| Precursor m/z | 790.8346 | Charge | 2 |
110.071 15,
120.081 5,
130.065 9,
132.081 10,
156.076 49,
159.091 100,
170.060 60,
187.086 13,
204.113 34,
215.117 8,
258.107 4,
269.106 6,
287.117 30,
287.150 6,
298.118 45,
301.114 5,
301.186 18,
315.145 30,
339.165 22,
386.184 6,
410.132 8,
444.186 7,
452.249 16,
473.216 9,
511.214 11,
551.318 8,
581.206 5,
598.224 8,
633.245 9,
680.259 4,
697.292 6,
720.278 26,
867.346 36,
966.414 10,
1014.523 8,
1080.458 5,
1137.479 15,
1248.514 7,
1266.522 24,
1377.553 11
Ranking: {"WQQ[Deamidated]GNVFSC[Carbamidomethyl]SVMH": "99%"}
Mods: deamidation on Q3 and carbamidomethylation on C9
Elemental formula: C68H97N19O21S2
Theoretical neutral mass: 1579.6548 Da
Intensity explained: 67%
Bond coverage: 11 of 12
Measured neutral mass: 1579.655 Da
Fragment annotation: 110.071 -> imm(H), 120.081 -> imm(F), 156.076 -> y1, 159.091 -> imm(W), 258.107 -> QQ[Deamidated] internal, 269.106 -> y2-H2O, 287.117 -> y2, 287.150 -> a2, 298.118 -> b2-NH3, 301.114 -> Q[Deamidated]GN internal, 315.145 -> b2, 386.184 -> y3, 444.186 -> b3, 473.216 -> y4, 598.224 -> b5-NH3, 633.245 -> y5, 697.292 -> b6-NH3, 720.278 -> y6, 867.346 -> y7, 966.414 -> y8, 1080.458 -> y9, 1137.479 -> y10, 1248.514 -> y11-H2O, 1266.522 -> y11, 1377.553 -> y12-NH3

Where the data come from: The biological source of the sample is Homo sapiens. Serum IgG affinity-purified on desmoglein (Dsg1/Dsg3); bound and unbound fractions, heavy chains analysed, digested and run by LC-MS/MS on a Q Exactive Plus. How were the ions fragmented? By HCD.